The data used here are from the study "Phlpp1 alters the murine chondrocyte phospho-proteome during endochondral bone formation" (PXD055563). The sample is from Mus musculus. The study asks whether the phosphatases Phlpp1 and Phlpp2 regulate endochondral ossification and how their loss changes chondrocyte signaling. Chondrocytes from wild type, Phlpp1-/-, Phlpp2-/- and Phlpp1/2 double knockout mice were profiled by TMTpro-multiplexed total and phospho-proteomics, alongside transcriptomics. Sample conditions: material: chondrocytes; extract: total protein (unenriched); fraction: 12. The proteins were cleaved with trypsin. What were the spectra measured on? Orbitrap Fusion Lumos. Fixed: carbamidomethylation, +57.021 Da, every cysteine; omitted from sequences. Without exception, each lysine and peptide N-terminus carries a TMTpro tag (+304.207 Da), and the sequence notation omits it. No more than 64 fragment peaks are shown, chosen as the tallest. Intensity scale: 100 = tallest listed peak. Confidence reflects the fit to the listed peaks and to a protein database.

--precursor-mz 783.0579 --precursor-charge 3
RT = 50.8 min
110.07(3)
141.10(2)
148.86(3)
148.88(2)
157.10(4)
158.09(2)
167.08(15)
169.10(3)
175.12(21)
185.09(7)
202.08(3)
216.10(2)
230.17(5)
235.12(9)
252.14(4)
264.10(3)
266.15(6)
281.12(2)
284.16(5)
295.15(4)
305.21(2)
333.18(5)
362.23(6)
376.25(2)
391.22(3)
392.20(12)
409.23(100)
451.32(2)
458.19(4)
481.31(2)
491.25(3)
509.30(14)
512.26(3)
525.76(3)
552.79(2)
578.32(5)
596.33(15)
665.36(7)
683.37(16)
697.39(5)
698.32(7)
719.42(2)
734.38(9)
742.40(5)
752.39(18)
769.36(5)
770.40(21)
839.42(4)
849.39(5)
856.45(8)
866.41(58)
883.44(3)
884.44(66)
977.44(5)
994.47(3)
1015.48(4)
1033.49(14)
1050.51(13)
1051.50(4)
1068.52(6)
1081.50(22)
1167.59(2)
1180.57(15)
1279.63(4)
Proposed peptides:
#1 GFSSSNPSVVSQPASSDPHR (very strong, 99%)
PTMs: only the fixed ones
Elemental formula: C93[13C]7H156N28[15N]2O35
Calculated monoisotopic mass: 2346.1525 Da
Explained intensity: 87%
Bonds covered: 15 of 19
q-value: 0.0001
Protein: Disabled homolog 2 (Dab2, P98078)
Residues: 739-758
Taxon: Mus musculus
Measured neutral mass: 2346.152 Da
Order not shown by the fragments: P7-S8, S15-D17, P18-H19
Peak labels: y(1)+ = 175.12, y(3)+ = 409.23, y(6)+ = 698.32, y(7)+ = 769.36, y(8)+ = 866.41, y(9)+ = 994.47, y(10)+ = 1081.50, y(11)+ = 1180.57, y(12)+ = 1279.63, b(1)+ = 362.23, b(2)+ = 509.30, b(3)+ = 596.33, b(4)+ = 683.37, b(5)+ = 770.40, b(6)+ = 884.44, b(8)+ = 1068.52, b(9)+ = 1167.59, y(1)-NH3+ = 158.09, y(2)-NH3+ = 295.15, y(3)-H2O+ = 391.22, y(3)-NH3+ = 392.20, y(8)-NH3+ = 849.39, y(9)-NH3+ = 977.44, b(3)-H2O+ = 578.32, b(4)-H2O+ = 665.36, b(5)-H2O+ = 752.39, b(8)-H2O+ = 1050.51, b(8)-NH3+ = 1051.50, a(2)+ = 481.31, a(5)+ = 742.40, a(6)+ = 856.45, PA-CO internal = 141.10, PS-CO internal = 157.10, PS-H2O internal = 167.08, PA internal = 169.10, PS internal = 185.09, SN internal = 202.08, SQ internal = 216.10, PH internal = 235.12, PSV-H2O internal = 266.15, PSV internal = 284.16, PASSD internal = 458.19, H immonium = 110.07, cleaved tag = 305.21